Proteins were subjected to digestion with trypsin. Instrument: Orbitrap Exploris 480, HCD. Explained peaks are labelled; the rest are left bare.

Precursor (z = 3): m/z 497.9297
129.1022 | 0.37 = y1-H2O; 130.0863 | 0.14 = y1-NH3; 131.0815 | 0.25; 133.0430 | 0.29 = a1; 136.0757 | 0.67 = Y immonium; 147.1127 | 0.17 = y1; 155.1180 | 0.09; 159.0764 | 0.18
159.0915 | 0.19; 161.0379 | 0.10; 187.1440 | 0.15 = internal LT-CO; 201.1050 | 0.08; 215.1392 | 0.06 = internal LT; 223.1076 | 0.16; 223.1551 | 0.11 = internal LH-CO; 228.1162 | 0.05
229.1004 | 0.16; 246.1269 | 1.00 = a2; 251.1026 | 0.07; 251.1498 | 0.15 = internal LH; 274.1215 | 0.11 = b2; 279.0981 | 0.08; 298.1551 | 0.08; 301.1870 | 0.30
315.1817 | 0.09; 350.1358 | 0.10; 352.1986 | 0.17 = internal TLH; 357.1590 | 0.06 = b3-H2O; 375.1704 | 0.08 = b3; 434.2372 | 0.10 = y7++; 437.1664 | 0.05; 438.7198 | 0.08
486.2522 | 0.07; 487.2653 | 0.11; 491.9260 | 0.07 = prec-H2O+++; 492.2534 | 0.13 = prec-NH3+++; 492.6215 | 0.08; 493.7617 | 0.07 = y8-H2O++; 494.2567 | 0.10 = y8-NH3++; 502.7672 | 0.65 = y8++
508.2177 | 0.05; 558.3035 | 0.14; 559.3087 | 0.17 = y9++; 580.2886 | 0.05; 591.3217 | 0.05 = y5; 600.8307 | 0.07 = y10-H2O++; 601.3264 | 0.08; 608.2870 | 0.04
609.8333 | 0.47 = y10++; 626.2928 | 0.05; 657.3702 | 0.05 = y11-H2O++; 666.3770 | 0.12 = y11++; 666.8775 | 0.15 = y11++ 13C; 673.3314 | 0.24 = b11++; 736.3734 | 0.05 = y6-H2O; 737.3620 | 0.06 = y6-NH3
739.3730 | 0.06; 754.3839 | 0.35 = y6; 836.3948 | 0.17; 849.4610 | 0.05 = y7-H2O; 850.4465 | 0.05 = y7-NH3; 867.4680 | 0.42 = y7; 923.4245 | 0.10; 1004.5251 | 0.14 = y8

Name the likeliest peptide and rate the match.
1. C(+57.02)LTLHIYRNSSK	firm

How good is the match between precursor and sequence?
Against the calculated m/z of 497.9294, the error is +0.6 ppm.

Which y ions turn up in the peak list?
y1, y5, y6, y7, y8, y9, y10 and y11.

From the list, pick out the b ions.
b2, b3 and b11.